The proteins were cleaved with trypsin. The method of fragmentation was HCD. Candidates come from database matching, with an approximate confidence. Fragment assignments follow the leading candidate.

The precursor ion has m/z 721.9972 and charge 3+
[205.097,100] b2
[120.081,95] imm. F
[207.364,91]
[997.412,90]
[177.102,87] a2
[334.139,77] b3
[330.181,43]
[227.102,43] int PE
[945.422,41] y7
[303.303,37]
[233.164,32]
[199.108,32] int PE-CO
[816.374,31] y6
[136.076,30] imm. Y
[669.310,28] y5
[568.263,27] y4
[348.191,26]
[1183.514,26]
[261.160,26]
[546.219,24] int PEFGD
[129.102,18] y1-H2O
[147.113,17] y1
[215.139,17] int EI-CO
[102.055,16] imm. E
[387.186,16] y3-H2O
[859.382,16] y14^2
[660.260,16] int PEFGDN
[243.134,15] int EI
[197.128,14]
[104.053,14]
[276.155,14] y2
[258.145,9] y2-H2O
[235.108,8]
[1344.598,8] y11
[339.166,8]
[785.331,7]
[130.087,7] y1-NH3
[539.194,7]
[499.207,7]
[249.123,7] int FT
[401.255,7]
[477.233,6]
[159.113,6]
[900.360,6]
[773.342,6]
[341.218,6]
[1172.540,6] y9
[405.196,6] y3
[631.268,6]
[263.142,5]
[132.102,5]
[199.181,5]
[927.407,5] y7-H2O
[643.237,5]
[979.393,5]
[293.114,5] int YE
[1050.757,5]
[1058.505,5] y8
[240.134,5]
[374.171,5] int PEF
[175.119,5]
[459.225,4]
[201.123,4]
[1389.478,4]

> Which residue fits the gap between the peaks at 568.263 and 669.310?
The step is 101.047; threonine (T) has residue mass 101.048 and matches it.

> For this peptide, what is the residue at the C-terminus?
Lysine (K)

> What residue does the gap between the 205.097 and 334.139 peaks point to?
Subtraction gives 129.042, which matches the residue mass of glutamate (E) (129.043).

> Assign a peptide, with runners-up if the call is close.
GFEIPEFGDNLEFTYEEK
Estimated confidence: high, 99%
Likely interfering peptide: LFSVPDFVGDAC[Methylthio]K [z=2] - b2 (261.160), b3 (348.191), y5 (539.194), y7 (785.331), y8 (900.360), y9 (997.412), y11 (1183.514)